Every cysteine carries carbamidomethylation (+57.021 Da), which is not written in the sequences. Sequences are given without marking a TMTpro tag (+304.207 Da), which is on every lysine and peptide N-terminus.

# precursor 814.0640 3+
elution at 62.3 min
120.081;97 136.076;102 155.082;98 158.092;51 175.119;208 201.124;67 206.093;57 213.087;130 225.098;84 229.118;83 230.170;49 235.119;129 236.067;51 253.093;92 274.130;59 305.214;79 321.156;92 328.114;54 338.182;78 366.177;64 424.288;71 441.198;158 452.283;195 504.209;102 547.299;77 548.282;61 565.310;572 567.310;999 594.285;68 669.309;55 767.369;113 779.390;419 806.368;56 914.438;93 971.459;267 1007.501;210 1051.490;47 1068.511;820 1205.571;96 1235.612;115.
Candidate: FDPDLDLDHPGFSDQVYR (99%)
Modifications: only the fixed ones
Chemical formula: C104[13C]7H159N25[15N]2O35
Monoisotopic mass: 2439.1667 Da
Precursor error: +1.4 ppm
Intensity explained: 96%
Bond coverage: 12 of 17
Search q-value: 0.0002
From protein: Tyrosine 3-monooxygenase (Th, P04177)
Species: Rattus norvegicus
Observed mass: 2439.170 Da
Interpreted peaks: 120.081 (imm F), 136.076 (imm Y), 155.082 (internal PG), 158.092 (y1-NH3), 175.119 (y1), 201.124 (internal DL-CO), 213.087 (internal DP), 225.098 (internal DH-CO), 229.118 (internal DL), 235.119 (internal HP), 253.093 (internal DH), 305.214 (intact tag), 321.156 (y2-NH3), 328.114 (internal DPD), 338.182 (y2), 366.177 (internal LDH), 424.288 (a1), 441.198 (internal DPDL), 452.283 (b1), 504.209 (internal PGFSD), 547.299 (y4-H2O), 548.282 (y4-NH3), 565.310 (y4), 567.310 (b2), 594.285 (y10-H2O²⁺), 669.309 (internal PDLDLD), 767.369 (y6), 779.390 (b4), 914.438 (y7), 971.459 (y8), 1007.501 (b6), 1051.490 (y9-NH3), 1068.511 (y9), 1205.571 (y10), 1235.612 (b8)

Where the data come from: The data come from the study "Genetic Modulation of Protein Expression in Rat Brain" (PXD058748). Species: Rattus norvegicus. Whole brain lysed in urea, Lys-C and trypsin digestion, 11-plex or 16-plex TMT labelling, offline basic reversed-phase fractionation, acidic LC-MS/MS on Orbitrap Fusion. Peptides were produced with trypsin as the protease. Measured on Orbitrap Fusion (HCD).